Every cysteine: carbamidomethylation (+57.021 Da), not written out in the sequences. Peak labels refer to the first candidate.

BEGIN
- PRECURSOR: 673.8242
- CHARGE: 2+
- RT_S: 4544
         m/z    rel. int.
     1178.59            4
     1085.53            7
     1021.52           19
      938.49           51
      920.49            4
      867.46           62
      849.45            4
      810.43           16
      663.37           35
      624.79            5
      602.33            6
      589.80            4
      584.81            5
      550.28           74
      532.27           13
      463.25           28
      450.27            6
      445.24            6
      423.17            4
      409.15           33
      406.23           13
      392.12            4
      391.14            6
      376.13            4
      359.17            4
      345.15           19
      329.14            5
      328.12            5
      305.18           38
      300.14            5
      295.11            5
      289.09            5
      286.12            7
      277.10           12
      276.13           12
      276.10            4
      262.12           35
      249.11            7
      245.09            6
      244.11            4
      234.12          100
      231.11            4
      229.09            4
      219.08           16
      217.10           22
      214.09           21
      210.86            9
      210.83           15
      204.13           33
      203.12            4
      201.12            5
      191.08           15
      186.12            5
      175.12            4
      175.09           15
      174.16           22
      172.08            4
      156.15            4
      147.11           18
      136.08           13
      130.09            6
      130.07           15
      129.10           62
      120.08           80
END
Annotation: 147.11 is y1 +K | 204.13 is y2 +G | 305.18 is y3 +T | 406.23 is y4 +T | 463.25 is y5 +G | 550.28 is y6 +S | 663.37 is y7 +I | 810.43 is y8 +F | 867.46 is y9 +G | 938.49 is y10 +A | 1085.53 is y11 +M[+15.9949] | 262.12 is b2 +NF | 409.15 is b3 +M[+15.9949] | 129.10 is y1-H2O | 130.09 is y1-NH3 | 186.12 is y2-H2O | 445.24 is y5-H2O | 532.27 is y6-H2O | 849.45 is y9-H2O | 920.49 is y10-H2O | 244.11 is b2-H2O | 245.09 is b2-NH3 | 345.15 is b3-CH4SO | 391.14 is b3-H2O | 234.12 is a2 | 191.08 is internal M[+15.9949]A-CO | 201.12 is internal IS | 219.08 is internal M[+15.9949]A | 276.10 is internal M[+15.9949]AG | 276.13 is internal AGF | 295.11 is internal FM[+15.9949] | 423.17 is internal FM[+15.9949]AG | 120.08 is immonium F
Best match: NFM[+15.9949]AGFISGTTGK
Confidence: 99%
Modified residues: oxidation on M3; Monoisotopic mass: 1345.6336 Da; Precursor mass error: +0.2 ppm; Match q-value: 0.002; Precursor neutral mass: 1345.634 Da; Stretches of unproven order: N1-F2

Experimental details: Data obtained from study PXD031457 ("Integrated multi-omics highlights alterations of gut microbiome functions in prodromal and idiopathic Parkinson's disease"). Protease used: trypsin. MS instrument: Q Exactive HF.